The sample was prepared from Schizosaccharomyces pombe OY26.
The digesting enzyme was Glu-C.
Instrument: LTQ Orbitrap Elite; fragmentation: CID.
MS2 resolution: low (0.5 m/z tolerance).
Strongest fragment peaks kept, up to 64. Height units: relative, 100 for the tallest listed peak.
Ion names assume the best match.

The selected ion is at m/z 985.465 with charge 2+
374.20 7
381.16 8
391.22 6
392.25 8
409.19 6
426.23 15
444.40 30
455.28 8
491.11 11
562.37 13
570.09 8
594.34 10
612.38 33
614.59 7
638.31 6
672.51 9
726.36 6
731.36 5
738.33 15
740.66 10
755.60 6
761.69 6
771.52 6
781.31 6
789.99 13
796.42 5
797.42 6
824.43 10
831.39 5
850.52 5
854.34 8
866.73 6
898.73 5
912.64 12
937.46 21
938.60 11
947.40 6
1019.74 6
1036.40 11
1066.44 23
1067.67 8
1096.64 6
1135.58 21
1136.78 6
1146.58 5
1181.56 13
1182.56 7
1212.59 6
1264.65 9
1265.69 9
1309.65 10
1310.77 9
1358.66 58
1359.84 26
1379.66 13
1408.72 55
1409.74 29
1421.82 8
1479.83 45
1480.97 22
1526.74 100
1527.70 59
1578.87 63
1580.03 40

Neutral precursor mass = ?
M = (m/z − 1.00728) × 2 = 1968.915 Da.

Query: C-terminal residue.
Glutamate, symbol E.

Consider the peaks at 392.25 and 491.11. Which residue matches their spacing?
The peaks are 98.86 apart, matching valine (V) with residue mass 99.07.

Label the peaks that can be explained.
y3 (392.25), y4 (491.11), y5 (562.37), y10 (1146.58), y12 (1358.66), y14 (1526.74), b4 (444.40), b6 (612.38), b8 (824.43), b9 (937.46), b10 (1066.44), b11 (1181.56), b12 (1309.65), b13 (1408.72), b14 (1479.83), b14 2+ (740.66), b15 (1578.87), b15 2+ (789.99), y3-H2O (374.20), y7-H2O (771.52), b4-H2O (426.23), b6-H2O (594.34), a8 (796.42), b9 M+1 (938.60), b11 M+1 (1182.56), b12 M+1 (1310.77), y12 M+1 (1359.84), b13 M+1 (1409.74), b14 M+1 (1480.97), y14 M+1 (1527.70), b15 M+1 (1580.03)

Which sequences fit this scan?
1. KESVPAPDLEDQVAVEDE	confident